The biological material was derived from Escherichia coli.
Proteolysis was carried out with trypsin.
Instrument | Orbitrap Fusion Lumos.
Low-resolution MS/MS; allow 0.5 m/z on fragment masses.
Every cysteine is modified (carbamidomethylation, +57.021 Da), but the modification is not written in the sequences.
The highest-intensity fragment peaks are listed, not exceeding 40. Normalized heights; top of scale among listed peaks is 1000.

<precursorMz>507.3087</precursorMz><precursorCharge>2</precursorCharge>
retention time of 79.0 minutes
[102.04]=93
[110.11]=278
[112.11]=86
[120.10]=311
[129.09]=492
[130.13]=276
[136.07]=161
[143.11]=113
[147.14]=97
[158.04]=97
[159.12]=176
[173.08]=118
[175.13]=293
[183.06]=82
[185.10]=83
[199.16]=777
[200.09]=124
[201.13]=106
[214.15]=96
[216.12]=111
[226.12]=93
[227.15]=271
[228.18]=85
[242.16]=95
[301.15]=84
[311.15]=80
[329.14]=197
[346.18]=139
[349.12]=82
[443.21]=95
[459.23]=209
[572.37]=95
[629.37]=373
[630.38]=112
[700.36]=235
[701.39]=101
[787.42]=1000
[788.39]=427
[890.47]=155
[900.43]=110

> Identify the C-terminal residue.
Arginine, R.

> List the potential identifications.
#1 LLSAGLINGR 99%

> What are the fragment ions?
y8+ = 787.42 | a2+ = 199.16 | y8+ isotope = 788.39 | y6+ = 629.37 | y1+ = 175.13 | b2+ = 227.15 | y7+ = 700.36 | y4+ = 459.23 | y3-NH3+ = 329.14 | y3+ = 346.18 | y6+ isotope = 630.38 | y9+ = 900.43 | y7+ isotope = 701.39 | y1-NH3+ = 158.04 | y2-H2O+ = 214.15 | y5+ = 572.37

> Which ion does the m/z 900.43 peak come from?
The signal at m/z 900.43 is annotated y9+: the last 9 residues (LSAGLINGR), charge 1+.

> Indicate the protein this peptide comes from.
5-methyltetrahydropteroyltriglutamate--homocysteine methyltransferase (metE, Q8X8L5), residues 285 to 294.

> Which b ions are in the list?
b2.

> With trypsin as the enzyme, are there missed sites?
None were missed.